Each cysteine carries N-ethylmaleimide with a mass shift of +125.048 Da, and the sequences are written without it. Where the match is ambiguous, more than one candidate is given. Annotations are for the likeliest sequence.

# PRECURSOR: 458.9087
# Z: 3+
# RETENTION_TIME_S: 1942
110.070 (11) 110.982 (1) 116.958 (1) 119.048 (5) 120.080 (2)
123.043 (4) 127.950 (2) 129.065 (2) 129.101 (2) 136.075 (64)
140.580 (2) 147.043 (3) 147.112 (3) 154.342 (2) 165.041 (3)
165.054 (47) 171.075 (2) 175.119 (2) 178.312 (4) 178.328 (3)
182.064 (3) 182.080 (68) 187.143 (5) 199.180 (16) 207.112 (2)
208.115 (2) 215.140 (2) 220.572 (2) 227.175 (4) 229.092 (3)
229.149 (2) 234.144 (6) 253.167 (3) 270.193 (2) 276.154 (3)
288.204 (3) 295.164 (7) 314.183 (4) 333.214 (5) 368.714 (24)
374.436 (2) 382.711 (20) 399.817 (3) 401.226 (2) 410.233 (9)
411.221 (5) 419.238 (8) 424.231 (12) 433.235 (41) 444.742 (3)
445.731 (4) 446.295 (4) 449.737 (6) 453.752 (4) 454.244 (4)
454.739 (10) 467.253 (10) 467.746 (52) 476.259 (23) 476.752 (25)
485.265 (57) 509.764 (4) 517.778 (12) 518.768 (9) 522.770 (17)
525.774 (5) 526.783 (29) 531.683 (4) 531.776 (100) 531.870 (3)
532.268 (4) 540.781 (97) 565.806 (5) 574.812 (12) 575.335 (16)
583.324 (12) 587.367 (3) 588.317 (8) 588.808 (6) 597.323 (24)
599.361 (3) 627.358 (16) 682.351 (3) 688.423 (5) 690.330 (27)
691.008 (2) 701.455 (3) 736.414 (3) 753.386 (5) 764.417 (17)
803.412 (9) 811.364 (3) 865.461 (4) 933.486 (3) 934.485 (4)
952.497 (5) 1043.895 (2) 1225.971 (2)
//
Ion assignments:
* 182.080 = y1 +Y
* 295.164 = y2 +L
* 270.193 = b2 +LR
* 627.358 = b7
* 314.183 = b7^2
* 764.417 = b8 +H
* 382.711 = b8^2
* 865.461 = b9 +T
* 433.235 = b9^2
* 952.497 = b10 +S
* 476.752 = b10^2
* 540.781 = b11^2 +Q
* 597.323 = b12^2 +L
* 253.167 = b2-NH3
* 424.231 = b9-H2O^2
* 934.485 = b10-H2O
* 467.746 = b10-H2O^2
* 531.776 = b11-H2O^2
* 532.268 = b11-NH3^2
* 588.317 = b12-H2O^2
* 588.808 = b12-NH3^2
* 599.361 = a7
* 110.070 = Imm-H
* 136.075 = Imm-Y
ID: LRVSGGGHTSQLY
Assignment confidence: 0.99
PTMs: none; Monoisotopic mass: 1373.7052 Da; Precursor error: -0.6 ppm; Intensity explained: 53%; Backbone bonds with an ion: 7 of 12; Order taken from the database: L1-R2, V3-G7

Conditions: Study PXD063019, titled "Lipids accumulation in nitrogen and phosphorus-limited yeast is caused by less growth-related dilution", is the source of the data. The study covers Yarrowia lipolytica and Rhodotorula toruloides. The sample: strain: IFO0880; material: cells; method: label-free data-dependent acquisition, Orbitrap Fusion Lumos. Proteins were proteolysed with trypsin. Ion dissociation was performed by HCD.